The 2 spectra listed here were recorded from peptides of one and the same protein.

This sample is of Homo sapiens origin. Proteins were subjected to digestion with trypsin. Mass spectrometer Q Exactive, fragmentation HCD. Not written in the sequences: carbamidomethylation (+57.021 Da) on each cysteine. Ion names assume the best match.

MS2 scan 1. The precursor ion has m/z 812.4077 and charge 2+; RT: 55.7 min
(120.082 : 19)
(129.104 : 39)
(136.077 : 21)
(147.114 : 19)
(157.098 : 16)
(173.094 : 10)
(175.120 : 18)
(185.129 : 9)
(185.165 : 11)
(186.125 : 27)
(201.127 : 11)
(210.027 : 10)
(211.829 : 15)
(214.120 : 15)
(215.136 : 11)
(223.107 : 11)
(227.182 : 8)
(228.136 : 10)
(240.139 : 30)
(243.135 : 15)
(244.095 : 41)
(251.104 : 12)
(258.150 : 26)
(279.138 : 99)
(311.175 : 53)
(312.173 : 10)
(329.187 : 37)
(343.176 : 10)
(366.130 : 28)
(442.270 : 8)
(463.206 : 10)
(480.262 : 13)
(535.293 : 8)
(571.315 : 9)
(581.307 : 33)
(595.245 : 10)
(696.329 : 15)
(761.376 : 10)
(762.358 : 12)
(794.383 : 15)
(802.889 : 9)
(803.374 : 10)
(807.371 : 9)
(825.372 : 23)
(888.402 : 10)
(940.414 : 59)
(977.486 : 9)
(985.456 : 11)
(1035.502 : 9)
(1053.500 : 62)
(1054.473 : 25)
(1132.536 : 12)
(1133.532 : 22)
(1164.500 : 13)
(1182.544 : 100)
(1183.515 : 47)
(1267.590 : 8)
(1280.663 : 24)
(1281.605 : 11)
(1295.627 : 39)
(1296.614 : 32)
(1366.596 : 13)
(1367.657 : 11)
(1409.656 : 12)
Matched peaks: Imm-F at 120.082 | a2 at 129.104 | b2 at 157.098 | internal TA at 173.094 | y1 at 175.120 | internal AI at 185.129 | internal VT at 201.127 | b3-H2O at 240.139 | internal IE at 243.135 | b3 at 258.150 | b4-H2O at 311.175 | b4 at 329.187 | b5 at 442.270 | y4 at 480.262 | b6 at 571.315 | y5 at 581.307 | y6 at 696.329 | y7-H2O at 807.371 | y7 at 825.372 | y8 at 940.414 | y9-H2O at 1035.502 | y9 at 1053.500 | y10 at 1182.544 | y11 at 1295.627
Leading candidate: GVTAIELDEDTGTFR 0.99

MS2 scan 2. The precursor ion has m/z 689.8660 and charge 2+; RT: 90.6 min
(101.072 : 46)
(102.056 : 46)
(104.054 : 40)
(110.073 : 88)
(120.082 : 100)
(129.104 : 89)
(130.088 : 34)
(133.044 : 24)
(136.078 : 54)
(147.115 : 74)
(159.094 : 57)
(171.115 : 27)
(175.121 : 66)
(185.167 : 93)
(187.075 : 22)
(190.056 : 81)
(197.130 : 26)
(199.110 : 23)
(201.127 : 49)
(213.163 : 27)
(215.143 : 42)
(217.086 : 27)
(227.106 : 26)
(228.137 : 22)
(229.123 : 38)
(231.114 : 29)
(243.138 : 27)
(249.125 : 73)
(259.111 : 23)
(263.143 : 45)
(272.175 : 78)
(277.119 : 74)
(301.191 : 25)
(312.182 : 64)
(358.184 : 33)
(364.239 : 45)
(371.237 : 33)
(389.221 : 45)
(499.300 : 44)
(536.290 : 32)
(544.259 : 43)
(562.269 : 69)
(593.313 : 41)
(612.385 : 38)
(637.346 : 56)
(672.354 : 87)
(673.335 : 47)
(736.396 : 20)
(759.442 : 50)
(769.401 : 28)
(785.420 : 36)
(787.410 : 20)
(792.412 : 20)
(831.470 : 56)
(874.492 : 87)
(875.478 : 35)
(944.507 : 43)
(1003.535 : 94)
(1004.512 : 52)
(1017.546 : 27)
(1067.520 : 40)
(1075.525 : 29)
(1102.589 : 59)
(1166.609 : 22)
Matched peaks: Imm-Q at 101.072 | a1 at 102.056 | Imm-F at 120.082 | y1 at 175.121 | a2 at 249.125 | b2-H2O at 259.111 | y2 at 272.175 | b2 at 277.119 | y3 at 371.237 | internal FIQ at 389.221 | y4 at 499.300 | y5 at 612.385 | y6 at 759.442 | y7 at 874.492 | y8 at 1003.535 | y9 at 1102.589
Leading candidate: EFVEDFIQVPR 0.99

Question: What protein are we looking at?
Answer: RNA-binding protein FXR1 (FXR1, P51114).

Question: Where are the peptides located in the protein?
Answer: GVTAIELDEDTGTFR (249-263), EFVEDFIQVPR (280-290).

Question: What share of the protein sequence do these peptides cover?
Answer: 26 of 621 residues (4%).